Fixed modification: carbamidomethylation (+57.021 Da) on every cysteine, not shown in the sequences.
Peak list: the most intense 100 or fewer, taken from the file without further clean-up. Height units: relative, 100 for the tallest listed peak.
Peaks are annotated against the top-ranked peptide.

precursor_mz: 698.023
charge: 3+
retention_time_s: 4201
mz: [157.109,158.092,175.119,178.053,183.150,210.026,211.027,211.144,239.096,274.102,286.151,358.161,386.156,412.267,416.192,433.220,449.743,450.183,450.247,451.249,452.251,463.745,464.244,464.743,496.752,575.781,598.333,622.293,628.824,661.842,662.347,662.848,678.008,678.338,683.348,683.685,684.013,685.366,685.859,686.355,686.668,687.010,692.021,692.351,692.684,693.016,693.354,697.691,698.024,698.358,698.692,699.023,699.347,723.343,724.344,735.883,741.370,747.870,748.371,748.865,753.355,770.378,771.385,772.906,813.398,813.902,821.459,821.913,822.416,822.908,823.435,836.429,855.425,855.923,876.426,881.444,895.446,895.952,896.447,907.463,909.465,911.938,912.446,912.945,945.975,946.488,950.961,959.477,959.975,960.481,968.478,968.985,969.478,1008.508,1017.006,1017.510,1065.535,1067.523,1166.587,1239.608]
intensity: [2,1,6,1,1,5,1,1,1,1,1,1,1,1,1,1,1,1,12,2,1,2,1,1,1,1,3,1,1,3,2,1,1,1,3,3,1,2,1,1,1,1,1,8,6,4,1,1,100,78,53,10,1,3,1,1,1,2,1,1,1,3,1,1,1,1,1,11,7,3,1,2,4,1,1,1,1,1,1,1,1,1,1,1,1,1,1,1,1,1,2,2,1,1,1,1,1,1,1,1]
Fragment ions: [(175.119, "y1 +R"), (450.247, "y3 +FQ"), (622.293, "y5 +GD"), (723.343, "y6 +T"), (836.429, "y7 +I"), (907.463, "y8 +A"), (1008.508, "y9 +T"), (1065.535, "y10 +G"), (1166.587, "y11 +T"), (661.842, "y12 2+ +R"), (747.870, "y14 2+ +GD"), (876.426, "y17 2+ +AGE"), (911.938, "y18 2+ +A"), (968.478, "y19 2+ +L"), (412.267, "b4"), (598.333, "b6 +GE"), (770.378, "b8 +GD"), (463.745, "b9 2+ +R"), (628.824, "b13 2+"), (685.366, "b14 2+ +I"), (735.883, "b15 2+ +T"), (821.913, "b17 2+ +GD"), (895.446, "b18 2+ +F"), (959.477, "b19 2+ +Q"), (157.109, "y1-H2O"), (158.092, "y1-NH3"), (286.151, "y2-NH3"), (433.220, "y3-NH3"), (753.355, "b8-NH3"), (1067.523, "b11-NH3"), (1239.608, "b13-NH3"), (813.398, "b17-NH3 2+"), (950.961, "b19-NH3 2+"), (692.021, "prec-H2O 3+"), (692.351, "prec-NH3 3+"), (698.024, "prec 3+"), (274.102, "internal TGD"), (451.249, "y3 iso1"), (452.251, "y3 iso2"), (464.244, "b9 2+ iso1"), (464.743, "b9 2+ iso2"), (662.347, "y12 2+ iso1"), (662.848, "y12 2+ iso2"), (692.684, "prec-NH3 3+ iso1"), (693.016, "prec-NH3 3+ iso2"), (693.354, "prec-NH3 3+ iso3"), (698.358, "prec 3+ iso1"), (698.692, "prec 3+ iso2"), (699.023, "prec 3+ iso3"), (724.344, "y6 iso1"), (748.371, "y14 2+ iso1"), (771.385, "b8 iso1"), (813.902, "b17-NH3 2+ iso1"), (822.416, "b17 2+ iso1"), (895.952, "b18 2+ iso1"), (896.447, "b18 2+ iso2"), (912.446, "y18 2+ iso1"), (912.945, "y18 2+ iso2"), (959.975, "b19 2+ iso1"), (960.481, "b19 2+ iso2"), (968.985, "y19 2+ iso1"), (969.478, "y19 2+ iso2")]
Interpretation: RLAAGEGDRTGTAITGDFQR
Estimated probability: 99%
Elemental formula: C86H142N30O31
Theoretical neutral mass: 2091.0457 Da
Matched intensity: 91%
Backbone bonds with an ion: 16 of 19
Protein: Uncharacterized protein (LtaPh_2719700, A0A640KKQ5)
Taxon: Leishmania tarentolae
Order taken from the database: G5-E6, G7-D8, G16-D17

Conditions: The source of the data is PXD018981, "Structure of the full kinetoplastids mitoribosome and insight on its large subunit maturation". The study's record names Leishmania tarentolae and Trypanosoma cruzi cruzi. Peptides were generated by digestion with trypsin. Acquisition details: instrument Q Exactive, fragmentation HCD.